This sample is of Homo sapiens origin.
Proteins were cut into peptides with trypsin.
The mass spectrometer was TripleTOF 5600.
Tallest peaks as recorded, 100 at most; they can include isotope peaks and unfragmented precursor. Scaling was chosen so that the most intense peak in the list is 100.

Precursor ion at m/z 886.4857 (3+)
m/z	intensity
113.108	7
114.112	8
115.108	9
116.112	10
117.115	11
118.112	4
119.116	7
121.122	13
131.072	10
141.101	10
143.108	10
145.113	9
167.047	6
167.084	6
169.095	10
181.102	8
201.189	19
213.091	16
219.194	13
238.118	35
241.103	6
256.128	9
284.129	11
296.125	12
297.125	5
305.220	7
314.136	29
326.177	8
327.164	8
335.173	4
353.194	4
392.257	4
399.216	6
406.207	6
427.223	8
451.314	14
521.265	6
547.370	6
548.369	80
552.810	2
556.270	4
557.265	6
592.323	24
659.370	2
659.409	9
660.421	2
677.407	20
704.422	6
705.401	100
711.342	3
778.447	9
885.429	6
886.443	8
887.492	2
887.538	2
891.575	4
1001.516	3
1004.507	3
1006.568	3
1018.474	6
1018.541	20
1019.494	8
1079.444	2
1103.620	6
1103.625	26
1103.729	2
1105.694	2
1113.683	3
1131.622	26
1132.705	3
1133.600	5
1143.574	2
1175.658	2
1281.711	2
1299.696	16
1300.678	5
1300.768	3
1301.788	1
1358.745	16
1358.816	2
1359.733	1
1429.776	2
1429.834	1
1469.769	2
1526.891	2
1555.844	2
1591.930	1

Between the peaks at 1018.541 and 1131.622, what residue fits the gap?
A gap of 113.081 fits leucine or isoleucine (L/I), residue mass 113.084.

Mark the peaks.
451.314 -> y1 +K(itraq8), 548.369 -> y2 +P, 677.407 -> y3 +E, 778.447 -> y4 +T, 1006.568 -> y6 +DL, 1103.625 -> y7 +P, 1358.745 -> y10 +PSA, 1429.776 -> y11 +A, 1133.600 -> y19^2, 592.323 -> b3 +(itraq8)-SEA, 705.401 -> b4 +L, 1018.541 -> b7 +PTD, 1131.622 -> b8 +L, 1299.696 -> b10 +PA, 659.409 -> y3-H2O, 1281.711 -> b10-H2O, 1103.620 -> a8, 141.101 -> internal-PA-CO, 169.095 -> internal-PA, 238.118 -> internal-APS-H2O, 256.128 -> internal-APS, 296.125 -> internal-PTD-H2O, 314.136 -> internal-PTD, 327.164 -> internal-APSA, 521.265 -> internal-PAPSAP, 113.108 -> reporter, 114.112 -> reporter, 115.108 -> reporter, 116.112 -> reporter, 117.115 -> reporter, 118.112 -> reporter, 119.116 -> reporter, 121.122 -> reporter

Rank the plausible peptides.
(itraq8)-SEALPTDLPAPSAPDLTEPK(itraq8), 0.99

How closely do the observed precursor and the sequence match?
m/z calculated: 886.4880. Resulting error: -2.6 ppm.

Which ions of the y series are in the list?
y1, y2, y3, y4, y6, y7, y10, y11 and y19.